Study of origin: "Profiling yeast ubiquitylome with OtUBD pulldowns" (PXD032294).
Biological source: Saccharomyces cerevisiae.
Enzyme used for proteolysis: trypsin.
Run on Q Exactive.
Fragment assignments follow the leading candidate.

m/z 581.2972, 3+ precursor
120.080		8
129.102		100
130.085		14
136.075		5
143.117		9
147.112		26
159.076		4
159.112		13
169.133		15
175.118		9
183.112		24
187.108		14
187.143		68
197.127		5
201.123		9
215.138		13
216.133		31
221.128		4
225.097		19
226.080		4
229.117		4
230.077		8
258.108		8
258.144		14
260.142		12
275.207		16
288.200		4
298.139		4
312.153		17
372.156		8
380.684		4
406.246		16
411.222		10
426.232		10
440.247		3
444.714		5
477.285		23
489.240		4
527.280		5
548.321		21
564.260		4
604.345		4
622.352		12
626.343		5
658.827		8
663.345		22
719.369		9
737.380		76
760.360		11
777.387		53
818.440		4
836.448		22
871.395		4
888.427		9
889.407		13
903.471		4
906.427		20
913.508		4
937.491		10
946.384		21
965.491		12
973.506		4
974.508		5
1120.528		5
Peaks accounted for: 147.11 = y1, 275.21 = y2, 406.25 = y3, 477.29 = y4, 548.32 = y5, 663.35 = y6, 777.39 = y7, 906.43 = y8, 1120.53 = y10, 658.83 = y12^2+, 298.14 = b3, 426.23 = b4, 622.35 = b6, 737.38 = b7, 836.45 = b8, 965.49 = b9, 129.10 = y1-H2O, 130.09 = y1-NH3, 760.36 = y7-NH3, 380.68 = y7-NH3^2+, 888.43 = y8-H2O, 889.41 = y8-NH3, 444.71 = y8-H2O^2+, 604.35 = b6-H2O, 719.37 = b7-H2O, 818.44 = b8-H2O, 183.11 = a2, 937.49 = a9, 159.11 = int(VS-CO), 169.13 = int(PV-CO), 187.11 = int(VS), 197.13 = int(PV), 201.12 = int(VE-CO), 216.13 = int(SK), 229.12 = int(VE), 230.08 = int(ND), 258.11 = int(DAA), 260.14 = int(MK), 312.15 = int(PVD), 411.22 = int(PVDV), 440.25 = int(KPVD)
Candidates:
* [Gln->pyro-Glu]-QVSKPVDVENDAAMKK | 0.99
Mass error: -1.1 ppm; Explained intensity: 75%